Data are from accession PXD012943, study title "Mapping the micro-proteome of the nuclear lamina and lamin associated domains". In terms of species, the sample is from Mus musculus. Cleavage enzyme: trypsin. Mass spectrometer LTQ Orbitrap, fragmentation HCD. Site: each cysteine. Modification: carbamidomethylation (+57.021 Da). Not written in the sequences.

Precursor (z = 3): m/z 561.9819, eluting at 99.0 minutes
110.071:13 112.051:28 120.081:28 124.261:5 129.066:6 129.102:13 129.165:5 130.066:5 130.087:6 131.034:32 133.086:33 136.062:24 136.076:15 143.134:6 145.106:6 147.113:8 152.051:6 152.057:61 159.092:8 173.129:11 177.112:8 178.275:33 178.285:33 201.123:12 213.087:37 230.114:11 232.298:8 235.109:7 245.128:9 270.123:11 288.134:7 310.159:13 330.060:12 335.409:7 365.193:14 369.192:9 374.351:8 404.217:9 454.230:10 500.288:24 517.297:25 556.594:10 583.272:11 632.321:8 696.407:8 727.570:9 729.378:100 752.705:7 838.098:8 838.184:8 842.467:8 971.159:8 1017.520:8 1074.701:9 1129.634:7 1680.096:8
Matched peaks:
y1 147.113
y3 404.217
y4 517.297
y5 632.321
y6 729.378
y6 2+ 365.193
b2 288.134
b4 500.288
b7 842.467
y1-H2O 129.102
y1-NH3 130.087
y2-NH3 2+ 130.066
b2-H2O 270.123
b3-H2O 369.192
b6-H2O 696.407
internal QLPD 454.230
internal PDIQE 583.272
imm W 159.092
Peptide call: WTVLITQLPDIQEK
Match confidence: firm, 99%
PTMs: none
Elemental formula: C78H126N18O23
Monoisotopic mass: 1682.9243 Da
Cleavages seen: 8 of 13
From protein: Nesprin-2 (Syne2, Q6ZWQ0)
Taxon: Mus musculus
Precursor neutral mass: 1682.924 Da